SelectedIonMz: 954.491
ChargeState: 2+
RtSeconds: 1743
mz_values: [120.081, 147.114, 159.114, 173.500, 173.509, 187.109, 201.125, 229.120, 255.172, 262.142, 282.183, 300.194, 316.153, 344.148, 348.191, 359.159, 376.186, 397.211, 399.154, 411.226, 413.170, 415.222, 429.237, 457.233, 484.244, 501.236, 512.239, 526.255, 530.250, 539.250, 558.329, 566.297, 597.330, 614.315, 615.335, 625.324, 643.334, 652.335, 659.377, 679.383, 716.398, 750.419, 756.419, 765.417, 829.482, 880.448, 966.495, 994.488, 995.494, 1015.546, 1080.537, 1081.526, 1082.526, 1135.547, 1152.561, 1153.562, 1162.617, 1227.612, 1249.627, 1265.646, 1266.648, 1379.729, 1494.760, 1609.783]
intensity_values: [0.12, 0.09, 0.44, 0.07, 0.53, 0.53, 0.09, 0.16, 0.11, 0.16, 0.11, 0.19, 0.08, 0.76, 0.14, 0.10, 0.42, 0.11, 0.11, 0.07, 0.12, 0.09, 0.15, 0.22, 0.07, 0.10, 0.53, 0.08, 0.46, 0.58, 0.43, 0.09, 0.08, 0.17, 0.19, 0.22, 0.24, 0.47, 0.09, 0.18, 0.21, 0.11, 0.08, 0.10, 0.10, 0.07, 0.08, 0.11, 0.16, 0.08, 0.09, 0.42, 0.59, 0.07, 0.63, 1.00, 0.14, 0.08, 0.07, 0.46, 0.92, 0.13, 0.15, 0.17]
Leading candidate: SVIDDIIASNDILYNDK
Confidence: 99%
Modifications: none
Formula: C83H134N20O31
Explained intensity: 54%
Cleavages seen: 15 of 16
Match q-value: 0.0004
Taxon: Saccharomyces cerevisiae
What each peak is: y1 147.114, a2 159.114, b2 187.109, internal-ID-CO 201.125, internal-ID 229.120, y2 262.142, b3-H2O 282.183, b3 300.194, internal-IDD 344.148, y3-NH3 359.159, y3 376.186, b4-H2O 397.211, b4 415.222, internal-IDDI 457.233, b5-H2O 512.239, b5 530.250, y4 539.250, a6 615.335, b6-H2O 625.324, b6 643.334, y5 652.335, b7 756.419, y6 765.417, y7 880.448, y8 994.488, y9 1081.526, y10 1152.561, y11 1265.646

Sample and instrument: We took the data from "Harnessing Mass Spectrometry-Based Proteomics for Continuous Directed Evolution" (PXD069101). Sample organism: Saccharomyces cerevisiae. Recorded for this sample: method: nano C18 LC, Orbitrap Fusion DDA, label-free. The proteins had been digested by trypsin. Ions fragmented via HCD.